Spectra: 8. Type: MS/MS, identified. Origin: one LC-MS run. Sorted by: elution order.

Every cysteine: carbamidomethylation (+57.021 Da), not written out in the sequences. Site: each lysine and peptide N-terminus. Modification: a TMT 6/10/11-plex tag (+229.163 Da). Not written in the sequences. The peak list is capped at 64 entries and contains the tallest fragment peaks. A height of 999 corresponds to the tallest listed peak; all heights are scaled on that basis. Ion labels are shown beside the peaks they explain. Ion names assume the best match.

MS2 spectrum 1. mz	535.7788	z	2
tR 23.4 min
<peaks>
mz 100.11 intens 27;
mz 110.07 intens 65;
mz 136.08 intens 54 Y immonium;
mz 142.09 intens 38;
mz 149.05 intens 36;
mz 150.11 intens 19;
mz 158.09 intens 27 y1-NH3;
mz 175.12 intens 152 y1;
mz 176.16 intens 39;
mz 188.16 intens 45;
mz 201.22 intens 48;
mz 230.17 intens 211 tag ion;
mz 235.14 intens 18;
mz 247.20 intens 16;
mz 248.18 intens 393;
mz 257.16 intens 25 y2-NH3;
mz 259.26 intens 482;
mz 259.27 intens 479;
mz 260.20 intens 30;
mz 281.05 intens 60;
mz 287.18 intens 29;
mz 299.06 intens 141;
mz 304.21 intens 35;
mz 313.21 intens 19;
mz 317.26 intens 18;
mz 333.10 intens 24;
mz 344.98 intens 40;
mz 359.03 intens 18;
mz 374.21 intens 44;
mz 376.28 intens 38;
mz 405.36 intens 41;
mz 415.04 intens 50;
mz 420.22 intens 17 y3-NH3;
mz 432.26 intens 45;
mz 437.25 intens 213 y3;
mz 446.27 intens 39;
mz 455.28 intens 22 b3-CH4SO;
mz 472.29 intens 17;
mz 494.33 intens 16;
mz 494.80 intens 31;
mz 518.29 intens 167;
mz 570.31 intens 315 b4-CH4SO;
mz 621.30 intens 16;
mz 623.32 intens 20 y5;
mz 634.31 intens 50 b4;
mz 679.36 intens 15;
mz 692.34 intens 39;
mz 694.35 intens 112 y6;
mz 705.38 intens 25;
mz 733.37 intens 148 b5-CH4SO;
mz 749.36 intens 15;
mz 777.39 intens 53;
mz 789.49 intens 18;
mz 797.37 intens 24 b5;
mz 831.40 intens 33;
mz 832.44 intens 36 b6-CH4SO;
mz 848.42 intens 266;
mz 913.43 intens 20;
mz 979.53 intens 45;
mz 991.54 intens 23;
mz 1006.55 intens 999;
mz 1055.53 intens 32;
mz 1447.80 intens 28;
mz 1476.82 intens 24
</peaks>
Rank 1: M[Oxidation]AADYVR
ID confidence: strong, 90%
Modifications: oxidation on M1; Theoretical neutral mass: 1069.5429 Da; Precursor error: +0.1 ppm; Matched intensity: 25%; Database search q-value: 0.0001; Taxon: Bacillus subtilis

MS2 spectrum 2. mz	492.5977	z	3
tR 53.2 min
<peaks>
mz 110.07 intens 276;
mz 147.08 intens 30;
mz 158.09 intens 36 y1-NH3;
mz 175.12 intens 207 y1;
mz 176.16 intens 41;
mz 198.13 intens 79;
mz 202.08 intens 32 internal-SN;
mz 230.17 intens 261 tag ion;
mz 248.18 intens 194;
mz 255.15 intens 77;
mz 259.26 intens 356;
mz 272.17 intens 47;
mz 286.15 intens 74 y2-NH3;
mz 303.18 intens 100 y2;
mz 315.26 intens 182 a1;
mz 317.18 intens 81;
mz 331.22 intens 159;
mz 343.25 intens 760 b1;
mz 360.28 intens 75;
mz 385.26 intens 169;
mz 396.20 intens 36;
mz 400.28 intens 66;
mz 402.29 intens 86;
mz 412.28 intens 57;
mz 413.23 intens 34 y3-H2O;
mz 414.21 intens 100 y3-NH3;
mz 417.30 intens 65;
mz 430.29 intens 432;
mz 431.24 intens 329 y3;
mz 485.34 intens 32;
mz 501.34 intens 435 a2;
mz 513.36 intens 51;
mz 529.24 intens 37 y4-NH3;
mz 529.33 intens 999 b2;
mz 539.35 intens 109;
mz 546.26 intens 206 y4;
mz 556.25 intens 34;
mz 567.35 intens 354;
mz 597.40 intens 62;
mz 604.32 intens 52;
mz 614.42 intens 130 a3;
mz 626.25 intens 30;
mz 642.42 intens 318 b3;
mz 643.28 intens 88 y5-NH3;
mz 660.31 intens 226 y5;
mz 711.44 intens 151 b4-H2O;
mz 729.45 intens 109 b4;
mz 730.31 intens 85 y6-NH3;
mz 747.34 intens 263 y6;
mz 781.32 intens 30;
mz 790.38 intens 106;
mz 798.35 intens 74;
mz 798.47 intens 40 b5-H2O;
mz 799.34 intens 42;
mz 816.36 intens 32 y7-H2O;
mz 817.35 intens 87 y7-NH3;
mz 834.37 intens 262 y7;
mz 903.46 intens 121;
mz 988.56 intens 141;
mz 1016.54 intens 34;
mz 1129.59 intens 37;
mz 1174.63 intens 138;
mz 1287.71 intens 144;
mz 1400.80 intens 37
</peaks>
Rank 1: LWLSSNDQQR
ID confidence: very strong, 99%
Modifications: only the fixed ones; Theoretical neutral mass: 1474.7731 Da; Precursor error: -1.3 ppm; Matched intensity: 59%; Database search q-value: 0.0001; Taxon: Bacillus subtilis

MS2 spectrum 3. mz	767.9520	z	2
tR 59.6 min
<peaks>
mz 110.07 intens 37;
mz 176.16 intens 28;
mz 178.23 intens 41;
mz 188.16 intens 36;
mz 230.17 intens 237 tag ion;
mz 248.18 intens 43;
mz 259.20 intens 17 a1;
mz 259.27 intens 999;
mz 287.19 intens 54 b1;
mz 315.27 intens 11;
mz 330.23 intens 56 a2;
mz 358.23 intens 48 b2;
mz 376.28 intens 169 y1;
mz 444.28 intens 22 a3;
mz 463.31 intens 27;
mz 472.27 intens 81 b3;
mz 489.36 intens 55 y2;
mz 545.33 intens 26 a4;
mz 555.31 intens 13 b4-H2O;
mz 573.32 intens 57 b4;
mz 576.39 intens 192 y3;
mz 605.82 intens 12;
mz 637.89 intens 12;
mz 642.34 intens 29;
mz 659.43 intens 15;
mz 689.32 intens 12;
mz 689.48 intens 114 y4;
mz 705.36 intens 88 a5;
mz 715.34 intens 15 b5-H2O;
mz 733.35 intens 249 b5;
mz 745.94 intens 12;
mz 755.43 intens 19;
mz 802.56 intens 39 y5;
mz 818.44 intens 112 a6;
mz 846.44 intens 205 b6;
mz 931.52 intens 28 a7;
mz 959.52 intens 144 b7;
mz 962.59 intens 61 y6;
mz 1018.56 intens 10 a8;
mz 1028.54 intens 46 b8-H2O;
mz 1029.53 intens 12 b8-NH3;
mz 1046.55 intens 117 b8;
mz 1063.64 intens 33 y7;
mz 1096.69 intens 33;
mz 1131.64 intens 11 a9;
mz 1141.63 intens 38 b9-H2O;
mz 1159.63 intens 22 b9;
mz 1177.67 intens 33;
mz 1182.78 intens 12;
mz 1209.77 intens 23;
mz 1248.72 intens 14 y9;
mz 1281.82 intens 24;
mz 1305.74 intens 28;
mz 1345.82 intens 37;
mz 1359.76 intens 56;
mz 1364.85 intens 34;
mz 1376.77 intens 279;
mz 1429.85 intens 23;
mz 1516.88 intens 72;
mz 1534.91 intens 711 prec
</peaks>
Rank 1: GANTCIISLK
ID confidence: very strong, 99%
Modifications: only the fixed ones; Theoretical neutral mass: 1533.8954 Da; Precursor error: -3.9 ppm; Matched intensity: 61%; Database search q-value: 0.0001; Taxon: Bacillus subtilis

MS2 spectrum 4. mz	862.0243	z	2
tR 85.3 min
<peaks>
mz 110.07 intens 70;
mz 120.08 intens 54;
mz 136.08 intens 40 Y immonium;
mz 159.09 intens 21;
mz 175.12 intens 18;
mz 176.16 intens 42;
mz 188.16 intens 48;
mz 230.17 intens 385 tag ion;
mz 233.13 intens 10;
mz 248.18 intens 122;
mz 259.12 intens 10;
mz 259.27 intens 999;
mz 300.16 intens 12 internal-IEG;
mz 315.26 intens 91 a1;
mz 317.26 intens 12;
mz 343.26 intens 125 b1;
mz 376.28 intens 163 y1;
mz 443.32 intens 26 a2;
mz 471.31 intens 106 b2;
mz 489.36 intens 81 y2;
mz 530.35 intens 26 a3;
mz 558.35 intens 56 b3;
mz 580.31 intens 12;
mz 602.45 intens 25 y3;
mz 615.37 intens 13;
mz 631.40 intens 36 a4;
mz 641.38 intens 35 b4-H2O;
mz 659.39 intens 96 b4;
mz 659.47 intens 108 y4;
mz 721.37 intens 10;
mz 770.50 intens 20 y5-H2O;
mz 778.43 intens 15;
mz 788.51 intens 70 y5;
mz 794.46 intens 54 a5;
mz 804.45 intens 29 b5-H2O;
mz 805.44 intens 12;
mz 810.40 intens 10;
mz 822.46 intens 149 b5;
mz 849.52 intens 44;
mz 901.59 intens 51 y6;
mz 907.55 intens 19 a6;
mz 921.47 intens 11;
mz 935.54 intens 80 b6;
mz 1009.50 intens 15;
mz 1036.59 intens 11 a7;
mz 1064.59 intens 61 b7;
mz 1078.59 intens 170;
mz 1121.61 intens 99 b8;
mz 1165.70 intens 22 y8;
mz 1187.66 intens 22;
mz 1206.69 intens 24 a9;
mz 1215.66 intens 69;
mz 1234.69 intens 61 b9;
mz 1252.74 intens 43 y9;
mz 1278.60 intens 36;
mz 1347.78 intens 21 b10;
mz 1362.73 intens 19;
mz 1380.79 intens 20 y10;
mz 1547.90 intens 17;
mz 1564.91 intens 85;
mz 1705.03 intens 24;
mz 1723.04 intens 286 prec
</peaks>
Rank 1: LQSTYIEGLLK
ID confidence: very strong, 99%
Modifications: only the fixed ones; Theoretical neutral mass: 1722.0333 Da; Precursor error: +0.4 ppm; Matched intensity: 56%; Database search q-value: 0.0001; Taxon: Bacillus subtilis

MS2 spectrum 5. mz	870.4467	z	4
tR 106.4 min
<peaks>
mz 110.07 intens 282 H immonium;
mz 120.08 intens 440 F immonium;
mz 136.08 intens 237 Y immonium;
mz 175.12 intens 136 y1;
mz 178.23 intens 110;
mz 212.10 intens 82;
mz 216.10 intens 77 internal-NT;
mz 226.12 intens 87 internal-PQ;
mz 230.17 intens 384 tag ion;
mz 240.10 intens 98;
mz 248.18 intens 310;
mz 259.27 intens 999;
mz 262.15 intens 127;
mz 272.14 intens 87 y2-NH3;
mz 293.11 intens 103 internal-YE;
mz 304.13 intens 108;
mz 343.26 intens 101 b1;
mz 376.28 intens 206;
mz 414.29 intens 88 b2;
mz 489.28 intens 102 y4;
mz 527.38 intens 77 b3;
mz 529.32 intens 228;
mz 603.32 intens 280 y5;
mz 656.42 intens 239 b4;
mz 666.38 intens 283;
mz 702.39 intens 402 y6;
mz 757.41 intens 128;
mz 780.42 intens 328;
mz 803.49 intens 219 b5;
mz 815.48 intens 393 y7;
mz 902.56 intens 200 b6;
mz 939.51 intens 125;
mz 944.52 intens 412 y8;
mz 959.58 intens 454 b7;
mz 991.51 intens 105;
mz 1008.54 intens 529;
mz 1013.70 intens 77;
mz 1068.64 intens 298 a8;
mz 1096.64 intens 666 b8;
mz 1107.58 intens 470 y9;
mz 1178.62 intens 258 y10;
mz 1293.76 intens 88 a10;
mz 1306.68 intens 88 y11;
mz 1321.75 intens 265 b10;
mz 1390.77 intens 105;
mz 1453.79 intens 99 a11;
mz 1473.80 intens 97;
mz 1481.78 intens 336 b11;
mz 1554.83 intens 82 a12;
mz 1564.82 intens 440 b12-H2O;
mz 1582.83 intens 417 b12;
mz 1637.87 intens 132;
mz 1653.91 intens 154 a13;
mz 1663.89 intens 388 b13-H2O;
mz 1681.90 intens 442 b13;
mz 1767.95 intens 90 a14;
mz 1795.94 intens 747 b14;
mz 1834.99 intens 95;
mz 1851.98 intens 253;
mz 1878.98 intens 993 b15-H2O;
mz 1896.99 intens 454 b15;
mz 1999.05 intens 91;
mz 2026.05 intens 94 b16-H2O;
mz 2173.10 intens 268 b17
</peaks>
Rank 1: IALEFVGHPQCTVNTFEQAYEIVNTVNR
ID confidence: very strong, 99%
Modifications: only the fixed ones; Theoretical neutral mass: 3477.7554 Da; Precursor error: +0.7 ppm; Matched intensity: 72%; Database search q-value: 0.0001; Taxon: Bacillus subtilis

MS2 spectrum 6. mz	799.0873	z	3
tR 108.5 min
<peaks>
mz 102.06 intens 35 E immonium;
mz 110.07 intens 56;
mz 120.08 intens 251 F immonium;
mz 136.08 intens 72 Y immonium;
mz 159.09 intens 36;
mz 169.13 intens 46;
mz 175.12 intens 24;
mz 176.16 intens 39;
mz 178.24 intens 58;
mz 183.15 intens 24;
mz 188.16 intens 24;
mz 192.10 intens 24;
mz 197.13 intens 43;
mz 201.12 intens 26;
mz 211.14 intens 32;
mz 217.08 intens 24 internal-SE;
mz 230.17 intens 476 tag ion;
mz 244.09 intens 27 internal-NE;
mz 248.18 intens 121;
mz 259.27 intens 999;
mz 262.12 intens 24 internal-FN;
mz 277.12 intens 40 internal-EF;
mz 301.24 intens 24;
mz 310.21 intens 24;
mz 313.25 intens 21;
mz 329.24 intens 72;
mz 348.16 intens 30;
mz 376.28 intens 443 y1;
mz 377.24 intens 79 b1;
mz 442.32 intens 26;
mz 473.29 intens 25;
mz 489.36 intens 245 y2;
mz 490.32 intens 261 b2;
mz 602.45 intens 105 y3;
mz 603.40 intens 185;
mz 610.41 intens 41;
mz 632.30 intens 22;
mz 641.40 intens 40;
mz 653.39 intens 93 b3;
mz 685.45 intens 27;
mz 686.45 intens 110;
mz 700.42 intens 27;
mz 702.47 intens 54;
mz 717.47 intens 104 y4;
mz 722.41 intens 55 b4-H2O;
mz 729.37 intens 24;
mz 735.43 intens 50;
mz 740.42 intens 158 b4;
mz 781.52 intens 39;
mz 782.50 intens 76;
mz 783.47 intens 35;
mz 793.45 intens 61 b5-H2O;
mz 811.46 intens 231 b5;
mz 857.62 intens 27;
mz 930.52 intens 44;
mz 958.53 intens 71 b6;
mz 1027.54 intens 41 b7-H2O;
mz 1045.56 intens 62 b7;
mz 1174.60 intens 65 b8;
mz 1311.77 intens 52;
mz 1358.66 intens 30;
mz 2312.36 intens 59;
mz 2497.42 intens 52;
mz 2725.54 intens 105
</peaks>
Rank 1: FLYSAFSEFNNEDIIK
ID confidence: very strong, 99%
Modifications: only the fixed ones; Theoretical neutral mass: 2394.2513 Da; Precursor error: -4.7 ppm; Matched intensity: 51%; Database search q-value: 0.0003; Taxon: Bacillus subtilis

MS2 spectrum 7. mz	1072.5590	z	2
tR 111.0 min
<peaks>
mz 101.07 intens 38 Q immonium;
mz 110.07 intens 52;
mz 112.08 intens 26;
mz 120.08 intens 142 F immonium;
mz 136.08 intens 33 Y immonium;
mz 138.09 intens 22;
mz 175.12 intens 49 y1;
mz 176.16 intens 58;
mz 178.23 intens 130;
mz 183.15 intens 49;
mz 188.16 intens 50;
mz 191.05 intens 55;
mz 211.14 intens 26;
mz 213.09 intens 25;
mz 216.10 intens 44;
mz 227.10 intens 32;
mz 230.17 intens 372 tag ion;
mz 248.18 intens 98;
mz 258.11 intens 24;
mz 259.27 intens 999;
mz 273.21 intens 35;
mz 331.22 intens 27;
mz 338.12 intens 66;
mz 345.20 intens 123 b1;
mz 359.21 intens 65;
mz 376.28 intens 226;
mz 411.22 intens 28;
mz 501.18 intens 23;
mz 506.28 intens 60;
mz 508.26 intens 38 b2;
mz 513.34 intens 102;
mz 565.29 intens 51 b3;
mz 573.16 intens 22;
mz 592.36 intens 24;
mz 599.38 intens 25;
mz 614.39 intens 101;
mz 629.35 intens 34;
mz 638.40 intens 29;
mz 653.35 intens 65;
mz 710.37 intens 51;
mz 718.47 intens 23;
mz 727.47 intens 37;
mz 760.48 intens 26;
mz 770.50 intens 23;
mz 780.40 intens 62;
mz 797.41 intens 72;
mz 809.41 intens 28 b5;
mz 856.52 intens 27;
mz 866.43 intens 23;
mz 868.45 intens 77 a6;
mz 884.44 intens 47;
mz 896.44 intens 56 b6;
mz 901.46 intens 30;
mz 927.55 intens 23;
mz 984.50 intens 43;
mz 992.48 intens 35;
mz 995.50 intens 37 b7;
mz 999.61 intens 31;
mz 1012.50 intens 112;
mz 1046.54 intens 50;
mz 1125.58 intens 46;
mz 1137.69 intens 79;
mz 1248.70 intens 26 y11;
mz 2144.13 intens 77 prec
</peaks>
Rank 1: DYGPFSVSAQEFVSILR
ID confidence: strong, 90%
Modifications: only the fixed ones; Theoretical neutral mass: 2143.1153 Da; Precursor error: -5.5 ppm; Matched intensity: 25%; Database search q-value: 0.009; Taxon: Bacillus subtilis
Another precursor seems to contribute: EFFGSSQLSQFMDQTNPLAELTHK [z=3] - 376.28 -> y1 | 506.28 -> b2 | 513.34 -> y2 | 614.39 -> y3 | 653.35 -> b3 | 710.37 -> b4 | 727.47 -> y4 | 797.41 -> b5 | 884.44 -> b6 | 927.55 -> y6 | 1012.50 -> b7 | 1125.58 -> b8 | 1137.69 -> y8

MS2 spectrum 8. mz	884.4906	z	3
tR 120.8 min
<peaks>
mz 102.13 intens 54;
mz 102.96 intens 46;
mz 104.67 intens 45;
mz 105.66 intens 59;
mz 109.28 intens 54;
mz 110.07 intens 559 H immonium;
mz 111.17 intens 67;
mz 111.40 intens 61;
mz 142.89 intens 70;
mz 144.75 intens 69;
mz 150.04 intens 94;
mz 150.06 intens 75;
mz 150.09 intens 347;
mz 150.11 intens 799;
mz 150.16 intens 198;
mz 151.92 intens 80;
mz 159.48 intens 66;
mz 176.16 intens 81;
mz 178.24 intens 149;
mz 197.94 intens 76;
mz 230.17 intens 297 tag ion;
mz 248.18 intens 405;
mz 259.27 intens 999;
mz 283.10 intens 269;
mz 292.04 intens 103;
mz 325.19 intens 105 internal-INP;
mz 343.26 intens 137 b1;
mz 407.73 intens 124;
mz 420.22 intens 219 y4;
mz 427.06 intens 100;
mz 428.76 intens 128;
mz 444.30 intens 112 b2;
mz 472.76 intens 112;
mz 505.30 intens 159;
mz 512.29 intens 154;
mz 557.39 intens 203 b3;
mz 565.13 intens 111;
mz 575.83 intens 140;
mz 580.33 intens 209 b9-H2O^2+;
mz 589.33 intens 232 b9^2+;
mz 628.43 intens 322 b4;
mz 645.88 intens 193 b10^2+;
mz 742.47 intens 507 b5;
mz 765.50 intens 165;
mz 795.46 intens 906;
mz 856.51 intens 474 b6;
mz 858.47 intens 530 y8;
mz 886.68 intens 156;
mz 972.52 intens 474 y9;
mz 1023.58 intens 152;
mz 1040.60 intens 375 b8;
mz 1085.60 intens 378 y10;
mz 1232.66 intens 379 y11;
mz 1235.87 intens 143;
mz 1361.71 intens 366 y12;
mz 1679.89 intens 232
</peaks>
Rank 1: ITLANNPSHLEFINPIVEGSTR
ID confidence: strong, 90%
Modifications: only the fixed ones; Theoretical neutral mass: 2650.4282 Da; Precursor error: +8.2 ppm; Matched intensity: 46%; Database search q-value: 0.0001; Taxon: Bacillus subtilis

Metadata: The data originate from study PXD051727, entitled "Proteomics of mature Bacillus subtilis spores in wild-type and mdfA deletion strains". The material is from Bacillus subtilis PY79. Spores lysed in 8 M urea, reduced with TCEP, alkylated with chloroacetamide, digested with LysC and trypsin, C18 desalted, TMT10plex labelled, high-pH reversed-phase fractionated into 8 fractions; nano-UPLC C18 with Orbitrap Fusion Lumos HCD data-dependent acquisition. Experimental condition: strain: PY79; material: mature spores; extract: high pH reversed-phase peptide fraction; fraction: 6. The proteins were cleaved with trypsin.